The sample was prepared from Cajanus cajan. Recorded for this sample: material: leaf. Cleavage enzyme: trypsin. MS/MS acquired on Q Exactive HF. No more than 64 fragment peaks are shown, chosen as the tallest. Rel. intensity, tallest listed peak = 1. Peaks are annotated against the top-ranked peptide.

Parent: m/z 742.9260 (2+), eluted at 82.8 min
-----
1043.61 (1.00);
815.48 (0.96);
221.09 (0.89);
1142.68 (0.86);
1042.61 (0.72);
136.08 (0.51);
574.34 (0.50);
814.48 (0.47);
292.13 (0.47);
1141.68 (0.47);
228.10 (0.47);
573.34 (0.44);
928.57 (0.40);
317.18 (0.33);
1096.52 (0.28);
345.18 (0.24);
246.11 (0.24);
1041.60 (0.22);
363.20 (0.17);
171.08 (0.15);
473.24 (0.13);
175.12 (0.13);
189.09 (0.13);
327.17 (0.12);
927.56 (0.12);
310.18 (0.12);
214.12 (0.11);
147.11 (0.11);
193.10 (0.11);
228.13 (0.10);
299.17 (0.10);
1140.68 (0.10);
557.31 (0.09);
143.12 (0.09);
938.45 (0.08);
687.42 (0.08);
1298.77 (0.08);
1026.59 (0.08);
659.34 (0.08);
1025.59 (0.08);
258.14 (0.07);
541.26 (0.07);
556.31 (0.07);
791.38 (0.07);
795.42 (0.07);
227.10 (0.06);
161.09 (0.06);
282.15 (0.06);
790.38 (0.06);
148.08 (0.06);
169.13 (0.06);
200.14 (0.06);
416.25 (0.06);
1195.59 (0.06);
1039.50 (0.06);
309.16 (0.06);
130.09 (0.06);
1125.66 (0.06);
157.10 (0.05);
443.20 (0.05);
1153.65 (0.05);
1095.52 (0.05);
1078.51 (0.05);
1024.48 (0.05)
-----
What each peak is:
y1: 175.12
y3: 363.20
y5: 573.34
y8: 814.48
y9: 927.56
y10: 1041.60
y11: 1140.68
b2: 189.09
b3: 246.11
b4: 345.18
y5-NH3: 556.31
b2-H2O: 171.08
b3-H2O: 228.10
b4-H2O: 327.17
b6-NH3: 541.26
a2: 161.09
a4: 317.18
internal TGV: 258.14
internal NLA: 299.17
ID: STGVVNLAGLPISTR
Estimated probability: 0.99
Not ruled out: none in contention
Calculated monoisotopic mass: 1483.8358 Da
Explained intensity: 28%
Backbone bonds with an ion: 9 of 14
Protein match: Epimerase family protein slr1223 family (KK1_021901, A0A151TMM2)
Species: Cajanus cajan
Order taken from the database: S1-T2, A8-L10, P11-I12, S13-T14